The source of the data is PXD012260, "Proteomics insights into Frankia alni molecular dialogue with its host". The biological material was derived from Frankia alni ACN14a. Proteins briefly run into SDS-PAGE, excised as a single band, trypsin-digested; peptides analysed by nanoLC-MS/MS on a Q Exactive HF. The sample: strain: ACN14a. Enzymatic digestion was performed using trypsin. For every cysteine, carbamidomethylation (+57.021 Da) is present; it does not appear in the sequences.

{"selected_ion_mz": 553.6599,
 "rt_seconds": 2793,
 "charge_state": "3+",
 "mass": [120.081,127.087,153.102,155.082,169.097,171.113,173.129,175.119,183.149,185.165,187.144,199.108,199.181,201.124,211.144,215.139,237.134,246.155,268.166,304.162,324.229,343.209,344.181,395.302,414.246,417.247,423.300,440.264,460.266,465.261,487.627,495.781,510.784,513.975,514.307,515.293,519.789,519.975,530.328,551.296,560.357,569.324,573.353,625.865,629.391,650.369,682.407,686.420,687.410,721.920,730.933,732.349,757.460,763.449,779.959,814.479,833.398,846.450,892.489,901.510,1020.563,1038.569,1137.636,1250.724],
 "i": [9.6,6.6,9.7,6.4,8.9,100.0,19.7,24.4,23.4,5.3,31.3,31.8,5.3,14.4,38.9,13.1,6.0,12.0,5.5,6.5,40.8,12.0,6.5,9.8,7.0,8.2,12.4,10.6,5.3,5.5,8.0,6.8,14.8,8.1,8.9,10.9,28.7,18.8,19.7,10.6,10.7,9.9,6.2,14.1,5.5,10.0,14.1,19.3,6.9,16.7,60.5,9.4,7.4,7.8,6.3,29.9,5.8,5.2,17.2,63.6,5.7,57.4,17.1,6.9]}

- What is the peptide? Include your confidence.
  TPPLLVHSGAGVLLER
Match probability: 0.99
Other contenders: none found

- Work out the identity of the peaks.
  - y1, 175.119
- y2, 304.162
- y3, 417.247
- y4, 530.328
- y6, 686.420
- y7, 757.460
- y8, 814.479
- y9, 901.510
- y10, 1038.569
- y10^2, 519.789
- y11, 1137.636
- y11^2, 569.324
- y12, 1250.724
- y12^2, 625.865
- y13^2, 682.407
- y14^2, 730.933
- y14^3, 487.627
- y15^3, 519.975
- b2, 199.108
- y10-H2O, 1020.563
- y10-H2O^2, 510.784
- b8-H2O^2, 414.246
- a2, 171.113
- a3, 268.166
- int. PL-CO, 183.149
- int. PL, 211.144
- int. VH, 237.134
- int. PLL, 324.229
- int. PLLV, 423.300
- int. PLLVH, 560.357